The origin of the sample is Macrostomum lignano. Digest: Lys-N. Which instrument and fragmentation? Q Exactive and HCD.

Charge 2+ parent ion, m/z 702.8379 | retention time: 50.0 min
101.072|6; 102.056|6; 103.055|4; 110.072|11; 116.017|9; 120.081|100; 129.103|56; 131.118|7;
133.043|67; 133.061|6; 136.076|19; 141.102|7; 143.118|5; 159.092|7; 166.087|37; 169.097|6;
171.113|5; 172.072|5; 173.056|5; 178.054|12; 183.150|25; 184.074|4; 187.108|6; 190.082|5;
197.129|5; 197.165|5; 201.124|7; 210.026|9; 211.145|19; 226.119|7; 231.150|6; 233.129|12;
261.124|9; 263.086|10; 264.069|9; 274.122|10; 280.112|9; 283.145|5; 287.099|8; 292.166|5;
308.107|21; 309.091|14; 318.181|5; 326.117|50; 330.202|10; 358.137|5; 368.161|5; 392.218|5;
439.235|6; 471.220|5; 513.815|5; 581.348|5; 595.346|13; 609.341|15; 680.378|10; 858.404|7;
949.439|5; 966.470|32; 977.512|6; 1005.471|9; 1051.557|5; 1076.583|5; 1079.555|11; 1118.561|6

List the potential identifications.
KYFGLANGDLC[+57.0215]F (0.99)

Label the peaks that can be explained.
  120.081 immonium F
  133.043 immonium C(cam)
  136.076 immonium Y
  166.087 y1
  287.099 int NGD
  292.166 b2
  308.107 y2-H2O
  318.181 int FGL
  326.117 y2
  358.137 int ANGD
  368.161 int YFG
  439.235 b3
  581.348 a5
  609.341 b5
  680.378 b6
  949.439 b9-NH3
  966.470 b9
  1051.557 a10
  1079.555 b10

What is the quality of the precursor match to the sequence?
The calculated m/z comes out at 702.8345, for an error of +4.9 ppm.

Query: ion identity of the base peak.
The annotation at m/z 120.081 is immonium F, which stands for the immonium ion of phenylalanine.

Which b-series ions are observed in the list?
b2, b3, b5, b6, b9 and b10.